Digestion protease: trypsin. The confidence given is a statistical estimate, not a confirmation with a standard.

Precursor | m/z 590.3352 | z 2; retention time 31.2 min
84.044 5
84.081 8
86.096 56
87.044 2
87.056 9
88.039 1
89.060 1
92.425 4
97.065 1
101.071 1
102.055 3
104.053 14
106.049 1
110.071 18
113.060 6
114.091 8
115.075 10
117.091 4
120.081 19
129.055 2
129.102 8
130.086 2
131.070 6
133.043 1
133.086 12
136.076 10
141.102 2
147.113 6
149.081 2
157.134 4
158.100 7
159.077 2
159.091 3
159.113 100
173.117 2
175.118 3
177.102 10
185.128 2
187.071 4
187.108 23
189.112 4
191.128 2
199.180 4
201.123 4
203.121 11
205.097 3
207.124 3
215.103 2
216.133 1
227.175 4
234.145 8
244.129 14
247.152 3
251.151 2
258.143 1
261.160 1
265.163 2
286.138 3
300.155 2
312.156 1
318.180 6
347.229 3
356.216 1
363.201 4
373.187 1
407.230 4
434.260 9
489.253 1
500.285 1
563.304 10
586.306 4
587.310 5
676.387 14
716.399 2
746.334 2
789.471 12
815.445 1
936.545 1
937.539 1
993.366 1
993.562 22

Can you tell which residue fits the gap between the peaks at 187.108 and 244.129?
Taking the difference yields 57.021, in agreement with glycine (G), residue mass 57.021.

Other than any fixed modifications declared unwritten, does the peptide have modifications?
No modification to report.

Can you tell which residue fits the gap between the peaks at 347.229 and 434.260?
The two peaks differ by 87.031; this matches serine (S), residue mass 87.032.

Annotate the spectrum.
147.113 [y1 +K] | 234.145 [y2 +S] | 347.229 [y3 +L] | 434.260 [y4 +S] | 563.304 [y5 +E] | 676.387 [y6 +L] | 789.471 [y7 +L] | 936.545 [y8 +F] | 993.562 [y9 +G] | 187.108 [b2 +SV] | 244.129 [b3 +G] | 129.102 [y1-H2O] | 130.086 [y1-NH3] | 373.187 [b4-H2O] | 159.113 [a2] | 216.133 [a3] | 177.102 [internal GF-CO] | 199.180 [internal LL-CO] | 201.123 [internal SL] | 205.097 [internal GF] | 227.175 [internal LL] | 261.160 [internal FL] | 318.180 [internal GFL] | 356.216 [internal LLE] | 84.044 [E-H2O immonium] | 84.081 [K-NH3 immonium] | 86.096 [L/I immonium] | 102.055 [E immonium] | 120.081 [F immonium] | 937.539 [y8 M+1]

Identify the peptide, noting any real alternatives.
* SVGFLLESLSK, confident